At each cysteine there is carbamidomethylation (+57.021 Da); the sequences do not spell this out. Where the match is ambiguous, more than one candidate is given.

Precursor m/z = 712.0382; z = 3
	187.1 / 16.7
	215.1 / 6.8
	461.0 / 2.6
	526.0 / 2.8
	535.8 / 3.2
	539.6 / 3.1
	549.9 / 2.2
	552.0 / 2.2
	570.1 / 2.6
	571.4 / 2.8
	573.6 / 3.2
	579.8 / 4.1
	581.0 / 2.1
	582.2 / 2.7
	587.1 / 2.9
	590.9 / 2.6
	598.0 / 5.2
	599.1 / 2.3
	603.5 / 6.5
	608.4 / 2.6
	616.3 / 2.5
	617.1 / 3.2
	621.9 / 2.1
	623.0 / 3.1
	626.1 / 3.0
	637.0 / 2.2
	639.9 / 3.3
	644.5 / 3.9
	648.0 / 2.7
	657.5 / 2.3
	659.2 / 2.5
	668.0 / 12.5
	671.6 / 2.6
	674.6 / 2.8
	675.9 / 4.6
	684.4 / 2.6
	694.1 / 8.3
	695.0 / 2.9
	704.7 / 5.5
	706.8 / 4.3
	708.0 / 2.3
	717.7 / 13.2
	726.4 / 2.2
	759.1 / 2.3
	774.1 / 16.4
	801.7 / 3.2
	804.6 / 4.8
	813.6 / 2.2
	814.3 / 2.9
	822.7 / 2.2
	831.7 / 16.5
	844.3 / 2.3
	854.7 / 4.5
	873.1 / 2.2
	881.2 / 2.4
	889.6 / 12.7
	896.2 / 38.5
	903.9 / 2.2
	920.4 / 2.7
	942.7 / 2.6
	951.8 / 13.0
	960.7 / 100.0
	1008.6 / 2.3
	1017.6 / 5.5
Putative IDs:
1) TLEEDLVEERFEAVVLSR (confidence 99%)
Modified residues: none | Theoretical neutral mass: 2133.0954 Da | Protein match: Ankyrin-2 isoform X1 (ANK2, A0ABM5GJJ7) | Measured neutral mass: 2133.093 Da
Peak annotations:
ion	m/z
a2	187.1
y5	573.6
y10²⁺	603.5
y6	644.5
y11²⁺	668.0
y12²⁺	717.7
y13²⁺	774.1
y14²⁺	831.7
y15²⁺	896.2
y16-H2O²⁺	951.8
y16²⁺	960.7

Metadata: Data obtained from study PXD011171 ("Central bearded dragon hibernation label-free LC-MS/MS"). The sample was obtained from Pogona vitticeps. Protease: trypsin. Spectrometer: Orbitrap Fusion Lumos. Fragment tolerance: 0.5 m/z.